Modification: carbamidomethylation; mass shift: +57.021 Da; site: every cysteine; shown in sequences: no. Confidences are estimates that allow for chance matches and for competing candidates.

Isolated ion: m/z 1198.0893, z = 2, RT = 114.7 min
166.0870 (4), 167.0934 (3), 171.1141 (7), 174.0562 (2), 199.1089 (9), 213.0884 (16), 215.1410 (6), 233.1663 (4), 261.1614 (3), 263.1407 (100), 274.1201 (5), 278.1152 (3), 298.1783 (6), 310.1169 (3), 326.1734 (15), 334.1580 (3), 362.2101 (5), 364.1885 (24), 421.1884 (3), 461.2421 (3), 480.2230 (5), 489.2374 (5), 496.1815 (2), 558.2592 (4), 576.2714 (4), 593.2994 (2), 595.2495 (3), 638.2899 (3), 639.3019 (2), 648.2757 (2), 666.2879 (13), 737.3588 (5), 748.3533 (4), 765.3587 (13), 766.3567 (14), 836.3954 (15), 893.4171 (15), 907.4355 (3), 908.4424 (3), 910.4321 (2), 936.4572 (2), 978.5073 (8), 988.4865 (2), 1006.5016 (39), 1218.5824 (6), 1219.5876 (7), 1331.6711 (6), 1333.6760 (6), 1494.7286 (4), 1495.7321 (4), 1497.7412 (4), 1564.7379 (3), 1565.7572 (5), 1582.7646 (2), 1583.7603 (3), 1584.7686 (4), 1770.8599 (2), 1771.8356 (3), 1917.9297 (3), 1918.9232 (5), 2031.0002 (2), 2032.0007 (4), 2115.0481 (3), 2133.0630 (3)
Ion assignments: 166.0870 is y1; 263.1407 is y2; 364.1885 is y3; 2031.0002 is y18; 171.1141 is b2; 480.2230 is b5; 666.2879 is b7; 765.3587 is b8; 836.3954 is b9; 893.4171 is b10; 1006.5016 is b11; 1218.5824 is b13; 1331.6711 is b14; 1494.7286 is b15; 1771.8356 is b17; 1918.9232 is b18; 2032.0007 is b19; 2133.0630 is b20; 648.2757 is b7-H2O; 988.4865 is b11-H2O; 2115.0481 is b20-H2O; 638.2899 is a7; 737.3588 is a8; 978.5073 is a11; 199.1089 is TP internal; 213.0884 is PD internal; 215.1410 is IT internal; 233.1663 is FI-CO internal; 261.1614 is FI internal; 278.1152 is SW[+3.9949] internal; 310.1169 is GHD internal; 326.1734 is LPD internal; 362.2101 is FIT internal; 489.2374 is PDIY internal; 576.2714 is PDIYS internal; 1219.5876 is b13 13C; 1495.7321 is b15 13C
What it could be:
  AVGHDGEVAGLPDIYSW[+3.9949]FITPF [highly likely]
Modified residues: oxidation to kynurenine on W17
Elemental formula: C113H159N25O33
Precursor mass error: +4.5 ppm
Matched intensity: 79%
Bond coverage: 16 of 21
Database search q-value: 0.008
Order not fixed by the main ion series: A1-V2, G3-H4, G6-E7, P12-D13, S16-W17

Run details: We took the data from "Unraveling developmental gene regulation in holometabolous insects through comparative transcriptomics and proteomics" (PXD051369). The sample material stems from Bombyx mori. Sample details: material: whole animal; time: egg, freshly laid (white); stage: egg. Proteins were subjected to digestion with trypsin. Measured on Orbitrap Exploris 480 (HCD).